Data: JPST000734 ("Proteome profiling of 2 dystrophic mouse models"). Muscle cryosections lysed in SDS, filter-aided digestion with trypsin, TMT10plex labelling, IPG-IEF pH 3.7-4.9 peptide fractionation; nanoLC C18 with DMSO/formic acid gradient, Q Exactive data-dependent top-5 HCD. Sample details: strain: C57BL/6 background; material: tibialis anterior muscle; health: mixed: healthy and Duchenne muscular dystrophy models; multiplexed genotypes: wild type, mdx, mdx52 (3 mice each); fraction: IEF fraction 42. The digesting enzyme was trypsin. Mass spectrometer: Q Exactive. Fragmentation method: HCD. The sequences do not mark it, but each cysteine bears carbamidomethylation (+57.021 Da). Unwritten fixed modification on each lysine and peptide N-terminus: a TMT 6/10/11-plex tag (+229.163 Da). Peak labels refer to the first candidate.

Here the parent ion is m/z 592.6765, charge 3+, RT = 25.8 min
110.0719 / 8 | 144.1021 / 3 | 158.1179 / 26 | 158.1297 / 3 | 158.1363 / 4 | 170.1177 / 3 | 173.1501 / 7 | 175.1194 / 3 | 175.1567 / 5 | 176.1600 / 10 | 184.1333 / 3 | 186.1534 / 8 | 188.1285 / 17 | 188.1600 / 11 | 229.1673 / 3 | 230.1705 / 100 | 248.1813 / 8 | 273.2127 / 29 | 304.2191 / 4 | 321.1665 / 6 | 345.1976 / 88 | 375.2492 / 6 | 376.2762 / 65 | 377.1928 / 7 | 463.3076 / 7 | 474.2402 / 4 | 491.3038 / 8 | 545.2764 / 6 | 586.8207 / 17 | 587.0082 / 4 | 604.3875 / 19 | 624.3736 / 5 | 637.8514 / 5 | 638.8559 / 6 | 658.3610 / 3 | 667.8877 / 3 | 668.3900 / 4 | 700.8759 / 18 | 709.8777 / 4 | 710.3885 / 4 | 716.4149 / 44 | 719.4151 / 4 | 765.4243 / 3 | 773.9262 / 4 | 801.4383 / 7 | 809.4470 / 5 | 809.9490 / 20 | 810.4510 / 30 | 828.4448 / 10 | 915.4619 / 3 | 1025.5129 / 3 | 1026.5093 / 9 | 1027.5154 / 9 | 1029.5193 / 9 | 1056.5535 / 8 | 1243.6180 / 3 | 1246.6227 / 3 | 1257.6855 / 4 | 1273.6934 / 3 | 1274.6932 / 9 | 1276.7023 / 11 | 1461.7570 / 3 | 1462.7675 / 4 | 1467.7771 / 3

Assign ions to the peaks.
y1 +K 376.28, y2 +D 491.30, y3 +L 604.39, y4 +D 719.42, y7++ +GNK 624.37, y8++ +S 667.89, y9++ +P 716.41, b1 +D 345.20, b7++ 586.82, b9++ +LD 700.88, internal PSGNKD 828.44, tag ion 230.17, y8++ 13C 668.39

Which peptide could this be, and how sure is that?
DPSGNKDLDK - 0.99

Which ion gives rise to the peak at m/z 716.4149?
m/z 716.4149, ion y9++, the last 9 residues (PSGNKDLDK), charge 2+.